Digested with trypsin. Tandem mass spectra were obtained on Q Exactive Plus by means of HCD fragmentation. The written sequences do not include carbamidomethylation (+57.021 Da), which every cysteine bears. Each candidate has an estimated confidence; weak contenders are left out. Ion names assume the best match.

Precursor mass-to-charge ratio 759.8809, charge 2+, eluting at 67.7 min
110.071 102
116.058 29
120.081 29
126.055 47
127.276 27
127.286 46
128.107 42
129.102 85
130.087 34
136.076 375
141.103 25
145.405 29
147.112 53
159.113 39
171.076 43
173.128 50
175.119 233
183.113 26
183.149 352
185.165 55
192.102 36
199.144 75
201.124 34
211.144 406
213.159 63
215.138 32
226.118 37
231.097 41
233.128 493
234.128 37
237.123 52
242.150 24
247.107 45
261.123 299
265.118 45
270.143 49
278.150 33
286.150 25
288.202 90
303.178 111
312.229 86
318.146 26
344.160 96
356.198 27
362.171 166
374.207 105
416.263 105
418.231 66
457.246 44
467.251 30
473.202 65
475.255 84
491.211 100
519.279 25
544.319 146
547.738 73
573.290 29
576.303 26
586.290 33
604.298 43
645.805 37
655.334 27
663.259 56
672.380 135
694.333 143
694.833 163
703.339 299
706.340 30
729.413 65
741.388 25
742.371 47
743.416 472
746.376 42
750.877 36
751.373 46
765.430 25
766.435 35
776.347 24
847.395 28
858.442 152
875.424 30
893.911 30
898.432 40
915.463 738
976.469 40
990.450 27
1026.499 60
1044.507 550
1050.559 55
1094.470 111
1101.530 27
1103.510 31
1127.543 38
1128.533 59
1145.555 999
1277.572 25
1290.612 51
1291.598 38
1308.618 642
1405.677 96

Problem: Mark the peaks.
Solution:
ion	m/z
imm(Y)	136.076
y1+	175.119
a2+	183.149
b2+	211.144
int. TE	231.097
int. PY-CO	233.128
int. YT-CO	237.123
int. QL	242.150
int. YT-H2O	247.107
int. PY	261.123
int. YT	265.118
y2-NH3+	286.150
y2+	303.178
int. PYT-H2O	344.160
b3-H2O+	356.198
int. PYT	362.171
b3+	374.207
y3+	416.263
b4-H2O+	457.246
b4+	475.255
int. PYTE	491.211
y4+	544.319
a5+	576.303
b5-H2O+	586.290
b5+	604.298
y11-H2O++	645.805
int. PYTEGD	663.259
y5+	672.380
y12-H2O++	694.333
y12-NH3++	694.833
y12++	703.339
y6+	743.416
p-H2O++	750.877
p-NH3++	751.373
b7+	776.347
y7+	858.442
y8-NH3+	898.432
y8+	915.463
y9-H2O+	1026.499
y9+	1044.507
b10+	1103.510
y10-H2O+	1127.543
y10-NH3+	1128.533
y10+	1145.555
y11-H2O+	1290.612
y11-NH3+	1291.598
y11+	1308.618
y12+	1405.677

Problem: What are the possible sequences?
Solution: LPYTEGDAQQLQR
Assignment confidence: almost certain, 99%
Alternative assignments: none close

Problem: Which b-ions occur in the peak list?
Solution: b2, b3, b4, b5, b7 and b10.

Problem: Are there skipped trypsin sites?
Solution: The peptide contains none.